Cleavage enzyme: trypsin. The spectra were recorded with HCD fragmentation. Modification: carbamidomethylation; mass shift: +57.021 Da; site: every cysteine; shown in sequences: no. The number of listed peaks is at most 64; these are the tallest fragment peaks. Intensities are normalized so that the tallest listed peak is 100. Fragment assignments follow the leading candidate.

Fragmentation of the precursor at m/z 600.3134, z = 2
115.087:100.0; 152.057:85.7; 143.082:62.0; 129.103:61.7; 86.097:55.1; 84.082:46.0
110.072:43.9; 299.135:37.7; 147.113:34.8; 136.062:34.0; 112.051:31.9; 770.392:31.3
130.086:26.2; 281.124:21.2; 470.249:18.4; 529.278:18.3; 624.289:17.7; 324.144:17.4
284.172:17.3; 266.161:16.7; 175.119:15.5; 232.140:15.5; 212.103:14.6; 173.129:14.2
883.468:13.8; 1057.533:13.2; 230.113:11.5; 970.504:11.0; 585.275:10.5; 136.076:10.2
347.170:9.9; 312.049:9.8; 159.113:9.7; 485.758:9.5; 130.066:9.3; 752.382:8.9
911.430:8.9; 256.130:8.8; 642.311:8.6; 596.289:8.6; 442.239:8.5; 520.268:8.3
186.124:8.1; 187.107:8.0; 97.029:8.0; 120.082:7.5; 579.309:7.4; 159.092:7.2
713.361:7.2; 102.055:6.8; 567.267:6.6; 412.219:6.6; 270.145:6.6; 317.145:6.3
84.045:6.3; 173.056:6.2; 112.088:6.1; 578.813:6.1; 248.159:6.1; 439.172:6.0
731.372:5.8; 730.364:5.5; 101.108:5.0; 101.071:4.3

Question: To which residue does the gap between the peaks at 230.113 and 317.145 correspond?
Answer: Gap: 87.032 | Match: serine (S) | Residue mass: 87.032

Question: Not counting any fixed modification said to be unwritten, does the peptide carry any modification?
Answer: Yes, it has carbamylation on the N-terminus.

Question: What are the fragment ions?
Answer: 147.113: y_1, 284.172: y_2, 470.249: y_3, 585.275: y_4, 713.361: y_5, 770.392: y_6, 883.468: y_7, 442.239: y_7^2, 970.504: y_8, 485.758: y_8^2, 1057.533: y_9, 529.278: y_9^2, 143.082: b_1, 230.113: b_2, 317.145: b_3, 730.364: b_7, 129.103: y_1-18, 130.086: y_1-17, 266.161: y_2-18, 567.267: y_4-18, 752.382: y_6-18, 520.268: y_9-18^2, 212.103: b_2-18, 299.135: b_3-18, 412.219: b_4-18, 115.087: a_1, 186.124: int. GK, 324.144: int. WH, 439.172: int. DWH, 84.082: K-17 immonium, 86.097: L/I immonium, 101.108: K immonium, 110.072: H immonium, 159.092: W immonium

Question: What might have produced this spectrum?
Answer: [+43.0058]-VSSLGKDWHK
Probability: 99%

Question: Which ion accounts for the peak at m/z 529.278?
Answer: Assignment for m/z 529.278: y_9^2, i.e. the last 9 residues (SSLGKDWHK), charge 2+.